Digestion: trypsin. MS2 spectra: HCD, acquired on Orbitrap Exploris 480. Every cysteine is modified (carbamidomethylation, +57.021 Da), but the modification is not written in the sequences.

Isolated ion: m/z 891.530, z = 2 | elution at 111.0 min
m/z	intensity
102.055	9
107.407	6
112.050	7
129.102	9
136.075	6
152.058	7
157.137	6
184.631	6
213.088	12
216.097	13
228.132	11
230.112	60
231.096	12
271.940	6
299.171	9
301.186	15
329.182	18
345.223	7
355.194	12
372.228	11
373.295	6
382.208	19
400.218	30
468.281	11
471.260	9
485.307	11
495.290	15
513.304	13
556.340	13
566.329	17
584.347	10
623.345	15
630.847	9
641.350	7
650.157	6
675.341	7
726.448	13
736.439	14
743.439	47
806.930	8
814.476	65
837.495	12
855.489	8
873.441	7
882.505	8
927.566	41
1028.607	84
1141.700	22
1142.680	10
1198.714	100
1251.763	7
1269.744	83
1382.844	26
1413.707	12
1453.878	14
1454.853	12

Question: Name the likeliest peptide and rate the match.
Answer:
1) TGGLALAGLTIAPSTILGR, 99%

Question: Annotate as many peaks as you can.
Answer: 216.097 b3; 228.132 GGL internal; 299.171 GGLA internal; 301.186 a4; 329.182 b4; 345.223 y3; 382.208 b5-H2O; 400.218 b5; 485.307 a6; 495.290 b6-H2O; 513.304 b6; 556.340 a7; 566.329 b7-H2O; 584.347 b7; 623.345 b8-H2O; 641.350 b8; 736.439 b9-H2O; 743.439 y7; 814.476 y8; 837.495 b10-H2O; 855.489 b10; 882.505 parent-H2O 2+; 927.566 y9; 1028.607 y10; 1141.700 y11; 1198.714 y12; 1251.763 y13-H2O; 1269.744 y13; 1382.844 y14; 1453.878 y15

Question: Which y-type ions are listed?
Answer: y3, y7, y8, y9, y10, y11, y12, y13, y14 and y15.